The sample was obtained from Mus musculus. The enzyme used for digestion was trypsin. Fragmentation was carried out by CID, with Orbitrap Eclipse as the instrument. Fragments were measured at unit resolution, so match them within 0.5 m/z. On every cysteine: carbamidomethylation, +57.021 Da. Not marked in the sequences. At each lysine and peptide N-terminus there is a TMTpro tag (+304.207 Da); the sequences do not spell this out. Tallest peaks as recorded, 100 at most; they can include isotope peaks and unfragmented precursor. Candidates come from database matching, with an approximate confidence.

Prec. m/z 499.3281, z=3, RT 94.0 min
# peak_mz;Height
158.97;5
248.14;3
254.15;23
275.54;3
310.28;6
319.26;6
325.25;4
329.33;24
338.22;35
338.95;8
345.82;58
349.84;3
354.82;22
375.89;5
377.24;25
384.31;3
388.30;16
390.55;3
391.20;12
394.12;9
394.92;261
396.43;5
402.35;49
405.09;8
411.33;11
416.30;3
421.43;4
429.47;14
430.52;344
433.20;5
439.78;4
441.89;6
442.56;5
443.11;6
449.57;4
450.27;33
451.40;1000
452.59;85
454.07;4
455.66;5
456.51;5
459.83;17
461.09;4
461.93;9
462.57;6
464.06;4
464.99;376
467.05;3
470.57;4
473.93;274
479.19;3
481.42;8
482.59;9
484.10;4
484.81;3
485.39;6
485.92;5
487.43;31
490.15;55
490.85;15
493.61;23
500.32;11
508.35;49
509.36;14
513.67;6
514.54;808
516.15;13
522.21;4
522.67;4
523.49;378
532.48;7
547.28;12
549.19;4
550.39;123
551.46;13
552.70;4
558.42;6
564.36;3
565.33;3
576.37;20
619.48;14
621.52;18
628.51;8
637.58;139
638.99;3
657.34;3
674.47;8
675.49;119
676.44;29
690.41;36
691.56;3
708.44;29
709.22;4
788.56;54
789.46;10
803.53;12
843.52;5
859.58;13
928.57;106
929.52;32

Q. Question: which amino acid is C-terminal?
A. K = lysine.

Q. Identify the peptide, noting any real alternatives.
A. VATVLASVK, 99%

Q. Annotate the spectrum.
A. y_1 at 451.40; b_8-H2O^2 at 514.54; b_8^2 at 523.49; b_7-H2O^2 at 464.99; b_6^2 at 430.52; b_7^2 at 473.93; b_5^2 at 394.92; y_3 at 637.58; y_2 at 550.39; b_4 at 675.49; b_7-H2O at 928.57; y_1 iso1 at 452.59; y_4-H2O^2 at 345.82; b_5 at 788.56; y_5-H2O^2 at 402.35; y_4-H2O at 690.41; b_4^2 at 338.22; b_7-H2O iso1 at 929.52; b_4 iso1 at 676.44; y_4 at 708.44; b_4-H2O^2 at 329.33; prec-H2O^3 at 493.61; y_4^2 at 354.82; y_2 iso1 at 551.46; b_5 iso1 at 789.46; y_4-H2O iso1 at 691.56

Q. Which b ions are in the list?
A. b4, b5, b6, b7 and b8.